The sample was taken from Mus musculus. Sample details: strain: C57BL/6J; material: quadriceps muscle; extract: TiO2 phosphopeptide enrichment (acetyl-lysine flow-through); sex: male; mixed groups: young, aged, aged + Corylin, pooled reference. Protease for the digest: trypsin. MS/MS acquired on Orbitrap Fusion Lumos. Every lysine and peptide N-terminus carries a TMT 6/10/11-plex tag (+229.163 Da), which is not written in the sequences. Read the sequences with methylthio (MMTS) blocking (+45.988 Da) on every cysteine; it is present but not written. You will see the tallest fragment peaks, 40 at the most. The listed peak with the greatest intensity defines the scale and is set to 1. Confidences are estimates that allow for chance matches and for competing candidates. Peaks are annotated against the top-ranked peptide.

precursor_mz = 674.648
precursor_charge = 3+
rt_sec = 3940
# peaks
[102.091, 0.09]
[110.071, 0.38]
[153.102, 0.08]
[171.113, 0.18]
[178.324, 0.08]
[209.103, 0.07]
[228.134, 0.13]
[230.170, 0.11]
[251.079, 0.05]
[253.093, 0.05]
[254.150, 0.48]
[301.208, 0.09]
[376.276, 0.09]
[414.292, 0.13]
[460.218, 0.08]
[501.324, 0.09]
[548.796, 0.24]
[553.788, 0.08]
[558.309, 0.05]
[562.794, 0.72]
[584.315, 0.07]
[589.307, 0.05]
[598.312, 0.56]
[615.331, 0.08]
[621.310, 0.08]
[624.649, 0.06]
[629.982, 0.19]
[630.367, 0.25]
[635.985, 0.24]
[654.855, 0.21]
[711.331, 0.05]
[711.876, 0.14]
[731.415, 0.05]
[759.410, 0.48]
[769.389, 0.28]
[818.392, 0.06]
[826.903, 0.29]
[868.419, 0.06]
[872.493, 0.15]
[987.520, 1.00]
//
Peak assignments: 301.21: b1+; 414.29: b2+; 501.32: b3+; 630.37: b4+; 759.41: b5+; 872.49: b6+; 987.52: b7+; 562.79: b8++; 598.31: b9++; 654.86: b10++; 711.88: b11++; 769.39: b12++; 553.79: b8-H2O++; 589.31: b9-H2O++; 731.42: a5+; 209.10: int HA; 228.13: int LN; 253.09: int DH; 110.07: Imm-H; 230.17: cleaved tag
Rank 1: AISEELDHALNDM[+15.9949]TSM
ID confidence: medium, 80%
Competing matches: AISEELDHALNDMTSM[+15.9949] - very low, 20%
The doubt is over which residue is modified.